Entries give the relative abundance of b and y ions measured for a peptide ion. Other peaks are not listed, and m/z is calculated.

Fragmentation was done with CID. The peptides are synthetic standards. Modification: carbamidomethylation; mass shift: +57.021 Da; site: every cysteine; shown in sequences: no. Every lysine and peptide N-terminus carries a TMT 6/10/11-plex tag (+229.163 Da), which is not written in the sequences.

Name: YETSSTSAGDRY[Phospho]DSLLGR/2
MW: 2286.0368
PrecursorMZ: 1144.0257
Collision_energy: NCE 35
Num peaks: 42
345.22 1 y3
393.23 5 b1
458.31 6 y4
522.28 19 b2
545.34 100 y5
587.77 2 y9++
616.28 2 y10++
623.32 12 b3
651.80 3 y11++
660.37 17 y6
692.83 6 b11++
710.36 10 b4
789.35 8 y14++
797.39 7 b5
814.35 8 b12++
832.87 7 y15++
871.86 5 b13++
883.39 12 y16++
898.44 20 b6
903.40 23 y7
915.38 9 b14++
971.92 5 b15++
985.47 16 b7
1028.46 9 b16++
1056.50 31 b8
1059.50 95 y8
1113.53 55 b9
1174.53 3 y9
1228.55 91 b10
1231.55 11 y10
1302.58 7 y11
1384.65 5 b11
1389.62 8 y12
1490.66 5 y13
1577.70 7 y14
1627.68 7 b12
1664.73 11 y15
1742.71 54 b13
1765.78 8 y16
1829.74 2 b14
1894.82 3 y17
1942.83 3 b15

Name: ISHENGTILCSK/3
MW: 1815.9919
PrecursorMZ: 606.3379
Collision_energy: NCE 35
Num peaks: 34
284.18 2 b3++
312.17 7 y3++
343.25 1 b1
348.70 5 b4++
368.71 5 y4++
376.28 24 y1
405.72 14 b5++
425.26 3 y5++
430.29 1 b2
434.23 10 b6++
463.31 65 y2
475.78 66 y6++
484.75 56 b7++
504.29 1 y7++
541.30 93 b8++
561.31 4 y8++
567.35 10 b3
597.84 66 b9++
623.34 100 y3
625.83 11 y9++
677.85 38 b10++
694.36 1 y10++
696.39 10 b4
721.37 9 b11++
736.42 94 y4
737.88 33 y11++
810.43 2 b5
849.51 16 y5
867.45 2 b6
950.55 4 y6
968.50 4 b7
1007.58 3 y7
1081.58 5 b8
1194.67 2 b9

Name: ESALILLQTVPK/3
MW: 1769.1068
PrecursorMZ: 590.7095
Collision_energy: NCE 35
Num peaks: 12
376.28 16 y1
473.33 100 y2
517.28 3 b3
570.88 3 y8++
572.40 12 y3
630.37 3 b4
673.44 3 y4
706.46 6 y11++
743.45 6 b5
801.50 3 y5
856.53 8 b6
969.62 5 b7

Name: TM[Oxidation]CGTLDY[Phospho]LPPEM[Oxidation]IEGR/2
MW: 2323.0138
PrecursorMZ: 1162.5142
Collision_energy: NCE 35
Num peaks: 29
361.18 2 y3
474.27 3 y4
478.25 3 b2
621.30 8 y5
638.28 4 b3
695.31 3 b4
750.35 2 y6
796.35 5 b5
815.37 1 y13++
843.88 1 y14++
847.40 8 y7
909.44 13 b6
944.45 100 y8
997.41 3 y16++
1024.46 43 b7
1057.53 11 y9
1267.49 9 b8
1300.56 45 y10
1380.58 77 b9
1415.59 10 y11
1477.63 4 b10
1528.68 6 y12
1629.72 2 y13
1686.74 4 y14
1703.73 7 b12
1846.78 1 y15
1850.76 2 b13
1963.85 3 b14
1993.81 2 y16

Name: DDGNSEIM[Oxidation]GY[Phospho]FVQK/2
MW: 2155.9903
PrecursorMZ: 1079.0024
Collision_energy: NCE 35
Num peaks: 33
345.20 33 b1
376.28 55 y1
460.22 100 b2
504.33 29 y2
517.25 9 b3
599.28 2 y7++
603.40 21 y3
631.29 33 b4
655.82 6 y8++
718.32 15 b5
720.35 2 y9++
750.47 31 y4
763.86 2 y10++
820.88 5 y11++
847.36 65 b6
849.39 6 y12++
906.91 7 y13++
960.45 79 b7
993.50 22 y5
1050.52 65 y6
1107.48 30 b8
1164.50 9 b9
1197.56 28 y7
1310.64 34 y8
1407.53 13 b10
1439.68 7 y9
1526.72 17 y10
1554.60 11 b11
1640.76 5 y11
1653.67 17 b12
1697.78 72 y12
1781.73 17 b13
1812.81 28 y13